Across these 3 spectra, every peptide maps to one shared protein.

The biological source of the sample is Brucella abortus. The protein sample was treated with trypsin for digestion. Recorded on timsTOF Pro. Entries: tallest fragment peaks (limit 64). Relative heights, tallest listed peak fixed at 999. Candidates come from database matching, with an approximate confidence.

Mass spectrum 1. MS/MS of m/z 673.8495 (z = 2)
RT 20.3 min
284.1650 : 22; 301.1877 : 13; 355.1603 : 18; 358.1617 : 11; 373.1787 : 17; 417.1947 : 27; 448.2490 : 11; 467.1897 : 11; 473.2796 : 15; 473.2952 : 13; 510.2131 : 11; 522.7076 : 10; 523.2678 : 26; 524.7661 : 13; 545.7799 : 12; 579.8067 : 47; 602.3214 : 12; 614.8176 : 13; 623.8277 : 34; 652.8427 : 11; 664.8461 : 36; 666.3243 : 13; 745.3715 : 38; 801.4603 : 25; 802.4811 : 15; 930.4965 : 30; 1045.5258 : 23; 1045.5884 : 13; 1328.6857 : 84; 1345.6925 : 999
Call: TSLDEKAENALR (0.99)
Assignments:
y10^2+: 579.8067
b7: 745.3715
parent-H2O^2+: 664.8461
y8: 930.4965
b4: 417.1947
y9^2+: 523.2678
y7: 801.4603
y9: 1045.5258
b3-H2O: 284.1650
y4: 473.2796
y11-NH3^2+: 614.8176
y5: 602.3214

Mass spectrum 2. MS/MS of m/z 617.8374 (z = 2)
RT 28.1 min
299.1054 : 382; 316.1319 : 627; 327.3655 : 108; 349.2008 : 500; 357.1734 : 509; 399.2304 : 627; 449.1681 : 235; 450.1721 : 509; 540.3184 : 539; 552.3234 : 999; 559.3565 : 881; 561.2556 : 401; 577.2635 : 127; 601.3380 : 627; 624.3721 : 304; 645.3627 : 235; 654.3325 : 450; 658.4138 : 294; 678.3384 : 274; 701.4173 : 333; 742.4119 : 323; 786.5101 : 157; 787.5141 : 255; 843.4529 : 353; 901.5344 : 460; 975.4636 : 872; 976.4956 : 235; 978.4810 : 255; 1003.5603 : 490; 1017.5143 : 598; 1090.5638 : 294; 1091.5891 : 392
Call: MTTDKVLADLK (0.99)
Assignments:
y10^2+: 552.3234
b9: 975.4636
b3-H2O: 316.1319
y8: 901.5344
y6: 658.4138
b4: 449.1681
y7: 786.5101
b5: 577.2635

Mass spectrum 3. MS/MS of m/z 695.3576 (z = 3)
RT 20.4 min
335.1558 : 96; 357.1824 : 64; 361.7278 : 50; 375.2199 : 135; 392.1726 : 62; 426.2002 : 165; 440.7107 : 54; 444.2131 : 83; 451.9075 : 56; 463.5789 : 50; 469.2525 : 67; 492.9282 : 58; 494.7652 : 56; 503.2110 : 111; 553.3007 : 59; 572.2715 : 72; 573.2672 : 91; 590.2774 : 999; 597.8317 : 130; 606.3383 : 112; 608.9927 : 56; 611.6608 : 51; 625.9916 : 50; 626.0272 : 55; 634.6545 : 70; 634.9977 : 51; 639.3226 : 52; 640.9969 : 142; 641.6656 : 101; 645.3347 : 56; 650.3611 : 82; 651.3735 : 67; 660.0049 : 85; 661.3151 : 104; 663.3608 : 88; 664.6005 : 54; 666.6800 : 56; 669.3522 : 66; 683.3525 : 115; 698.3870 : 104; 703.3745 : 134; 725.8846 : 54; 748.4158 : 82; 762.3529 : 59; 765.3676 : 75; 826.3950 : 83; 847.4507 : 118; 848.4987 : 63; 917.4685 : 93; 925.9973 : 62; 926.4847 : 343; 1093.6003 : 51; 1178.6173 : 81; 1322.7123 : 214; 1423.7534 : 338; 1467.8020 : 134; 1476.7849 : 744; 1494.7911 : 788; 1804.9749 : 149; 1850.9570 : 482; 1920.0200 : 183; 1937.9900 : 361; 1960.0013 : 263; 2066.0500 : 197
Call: KAIAEHVVSSATQTAPTGTSGA (0.99)
Assignments:
y7: 590.2774
b15: 1494.7911
b15-H2O: 1476.7849
b19: 1850.9570
b20: 1937.9900
b14: 1423.7534
b13: 1322.7123
b7^2+: 375.2199
b14-H2O^2+: 703.3745
b12^2+: 597.8317
y8: 661.3151
y4: 335.1558
b19-NH3^2+: 917.4685
b6: 650.3611
y7-H2O: 572.2715
b8: 848.4987
b11: 1093.6003

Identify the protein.
DUF1269 domain-containing protein (BruAb2_0845, Q577E7).

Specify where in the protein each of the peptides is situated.
MTTDKVLADLK (125-135), TSLDEKAENALR (144-155), KAIAEHVVSSATQTAPTGTSGA (156-177).

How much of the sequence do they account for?
Sequence coverage: 45/177 residues, 25%.